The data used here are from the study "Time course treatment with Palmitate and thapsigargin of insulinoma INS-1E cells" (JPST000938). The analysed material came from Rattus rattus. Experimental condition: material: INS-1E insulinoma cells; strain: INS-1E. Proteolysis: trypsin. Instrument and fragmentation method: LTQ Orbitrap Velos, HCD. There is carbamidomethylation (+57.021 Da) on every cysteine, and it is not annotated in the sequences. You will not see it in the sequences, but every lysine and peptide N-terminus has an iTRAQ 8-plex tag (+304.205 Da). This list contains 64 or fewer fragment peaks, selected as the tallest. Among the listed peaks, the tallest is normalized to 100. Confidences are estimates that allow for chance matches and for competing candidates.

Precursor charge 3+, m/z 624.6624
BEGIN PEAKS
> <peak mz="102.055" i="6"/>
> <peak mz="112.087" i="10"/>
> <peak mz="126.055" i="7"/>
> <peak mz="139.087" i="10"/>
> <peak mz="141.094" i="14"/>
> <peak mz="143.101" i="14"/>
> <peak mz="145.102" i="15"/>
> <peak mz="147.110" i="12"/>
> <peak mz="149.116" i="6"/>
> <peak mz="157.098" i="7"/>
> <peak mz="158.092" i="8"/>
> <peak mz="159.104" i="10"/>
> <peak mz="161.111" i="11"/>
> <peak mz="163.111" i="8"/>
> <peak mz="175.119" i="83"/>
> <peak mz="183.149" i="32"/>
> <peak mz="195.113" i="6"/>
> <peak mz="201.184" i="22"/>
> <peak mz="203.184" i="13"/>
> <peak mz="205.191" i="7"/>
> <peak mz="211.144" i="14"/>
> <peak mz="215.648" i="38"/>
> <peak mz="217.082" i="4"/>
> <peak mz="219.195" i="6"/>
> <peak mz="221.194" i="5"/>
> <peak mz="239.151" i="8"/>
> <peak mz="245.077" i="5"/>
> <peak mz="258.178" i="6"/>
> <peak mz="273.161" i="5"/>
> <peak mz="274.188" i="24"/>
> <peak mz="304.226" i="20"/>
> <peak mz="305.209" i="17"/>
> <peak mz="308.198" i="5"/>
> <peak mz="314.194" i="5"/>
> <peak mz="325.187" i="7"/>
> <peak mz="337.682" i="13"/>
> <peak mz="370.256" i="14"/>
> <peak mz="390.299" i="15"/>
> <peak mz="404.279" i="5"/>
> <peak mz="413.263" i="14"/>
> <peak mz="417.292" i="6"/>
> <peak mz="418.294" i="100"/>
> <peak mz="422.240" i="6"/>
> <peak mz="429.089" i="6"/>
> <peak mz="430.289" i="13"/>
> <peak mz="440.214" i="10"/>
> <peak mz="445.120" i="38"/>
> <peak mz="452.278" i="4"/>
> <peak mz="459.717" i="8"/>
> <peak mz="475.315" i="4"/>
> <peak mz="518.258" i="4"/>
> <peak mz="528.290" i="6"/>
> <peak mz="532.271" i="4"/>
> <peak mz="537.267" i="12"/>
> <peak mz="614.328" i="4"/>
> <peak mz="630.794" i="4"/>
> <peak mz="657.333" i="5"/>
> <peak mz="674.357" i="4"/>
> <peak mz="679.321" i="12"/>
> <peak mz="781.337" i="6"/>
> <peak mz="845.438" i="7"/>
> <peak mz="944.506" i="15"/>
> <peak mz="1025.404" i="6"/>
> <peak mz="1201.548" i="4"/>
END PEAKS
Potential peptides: {"LPPLNDEDEDVRR": "99%"}
Mods: only the fixed ones; Precursor error: -2.0 ppm; Share of listed intensity explained: 57%; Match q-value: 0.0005; Neutral mass: 1870.965 Da; Residues whose order the peaks leave open: L4-D6, E7-D8, V11-R12
Assigned peaks: 418.294 b(1), 175.119 y(1), 215.648 y(3)++, 183.149 int(PL-CO), 305.209 intact tag, 390.299 a(1), 211.144 int(PL), 413.263 y(3)-NH3, 337.682 y(5)++, 430.289 y(3), 679.321 y(11)++, 537.267 int(PPLND), 112.087 Imm-R-NH3, 440.214 int(PLND), 459.717 y(7)++, 158.092 y(1)-NH3, 325.187 int(PLN), 422.240 int(PPLN), 102.055 Imm-E, 195.113 int(PP), 528.290 y(4)-NH3, 245.077 int(DE), 657.333 y(5)-NH3, 308.198 int(PPL), 314.194 y(2)-NH3, 273.161 y(4)++, 217.082 int(DE-CO), 674.357 y(5), 630.794 y(10)++